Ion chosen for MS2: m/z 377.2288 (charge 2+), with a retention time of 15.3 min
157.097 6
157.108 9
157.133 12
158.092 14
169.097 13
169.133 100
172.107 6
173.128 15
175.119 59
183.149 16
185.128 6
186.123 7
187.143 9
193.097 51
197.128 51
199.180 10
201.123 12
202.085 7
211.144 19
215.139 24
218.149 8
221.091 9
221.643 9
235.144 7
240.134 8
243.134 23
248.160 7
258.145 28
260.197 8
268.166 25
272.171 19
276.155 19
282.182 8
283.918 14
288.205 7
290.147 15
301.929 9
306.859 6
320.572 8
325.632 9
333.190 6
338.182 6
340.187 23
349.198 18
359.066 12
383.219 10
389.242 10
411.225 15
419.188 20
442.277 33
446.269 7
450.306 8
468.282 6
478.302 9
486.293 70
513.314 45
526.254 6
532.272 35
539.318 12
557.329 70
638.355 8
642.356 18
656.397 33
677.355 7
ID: PVAPLEK - near certain
PTMs: none
Chemical formula: C35H60N8O10
Calculated mass: 752.4432 Da
Precursor mass error: -0.3 ppm
Intensity explained: 41%
Neutral mass: 752.443 Da
Termini: one end was not made by the enzyme
Fragment matches: 169.133 -> a2; 197.128 -> b2; 258.145 -> y2-H2O; 268.166 -> b3; 276.155 -> y2; 282.182 -> int(APL); 340.187 -> int(PLE); 389.242 -> y3; 411.225 -> int(APLE); 450.306 -> a5; 468.282 -> y4-H2O; 478.302 -> b5; 486.293 -> y4; 539.318 -> y5-H2O; 557.329 -> y5; 656.397 -> y6

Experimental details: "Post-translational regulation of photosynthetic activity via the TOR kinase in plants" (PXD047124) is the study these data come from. The sample was taken from Nicotiana benthamiana. Sample details: material: leaf; treatment: biotin labelling; time: 2 h; extract: streptavidin enrichment of biotinylated proteins. Proteins were subjected to digestion with trypsin. Run on Q Exactive, fragmented with HCD.